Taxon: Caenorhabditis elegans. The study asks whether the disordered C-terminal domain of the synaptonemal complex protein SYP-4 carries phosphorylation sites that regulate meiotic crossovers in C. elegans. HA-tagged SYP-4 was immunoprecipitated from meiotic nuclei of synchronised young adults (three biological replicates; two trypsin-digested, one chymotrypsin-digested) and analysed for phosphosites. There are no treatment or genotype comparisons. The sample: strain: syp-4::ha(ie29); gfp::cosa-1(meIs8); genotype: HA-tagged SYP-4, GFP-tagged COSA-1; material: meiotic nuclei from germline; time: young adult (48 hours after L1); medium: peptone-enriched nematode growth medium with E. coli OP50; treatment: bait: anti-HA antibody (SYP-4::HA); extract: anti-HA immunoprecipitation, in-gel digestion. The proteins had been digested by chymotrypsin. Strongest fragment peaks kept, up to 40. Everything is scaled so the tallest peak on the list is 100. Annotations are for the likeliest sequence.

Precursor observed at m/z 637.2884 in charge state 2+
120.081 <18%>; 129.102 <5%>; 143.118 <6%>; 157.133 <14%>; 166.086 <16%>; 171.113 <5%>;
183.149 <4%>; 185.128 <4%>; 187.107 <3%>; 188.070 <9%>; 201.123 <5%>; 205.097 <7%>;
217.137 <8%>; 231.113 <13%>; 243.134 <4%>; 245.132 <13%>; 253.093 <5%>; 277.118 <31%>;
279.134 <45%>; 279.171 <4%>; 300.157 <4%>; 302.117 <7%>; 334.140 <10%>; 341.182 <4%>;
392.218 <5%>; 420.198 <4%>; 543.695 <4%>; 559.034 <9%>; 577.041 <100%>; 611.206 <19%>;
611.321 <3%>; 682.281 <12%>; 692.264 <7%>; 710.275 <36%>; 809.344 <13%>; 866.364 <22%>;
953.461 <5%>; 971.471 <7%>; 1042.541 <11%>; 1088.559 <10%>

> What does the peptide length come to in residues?
Number of residues: 11.

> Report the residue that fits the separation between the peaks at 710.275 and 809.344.
The match is valine (V): gap 99.069, residue mass 99.068.

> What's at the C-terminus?
Phenylalanine, F.

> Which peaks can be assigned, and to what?
166.086 y(1) +F
253.093 b(2) +HD
611.206 b(5) +EDN
710.275 b(6) +V
809.344 b(7) +V
866.364 b(8) +G
277.118 y(2)-18
692.264 b(6)-18
682.281 a(6)
300.157 GIE internal
120.081 imm. F

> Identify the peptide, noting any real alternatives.
  HDEDNVVGIEF: 99%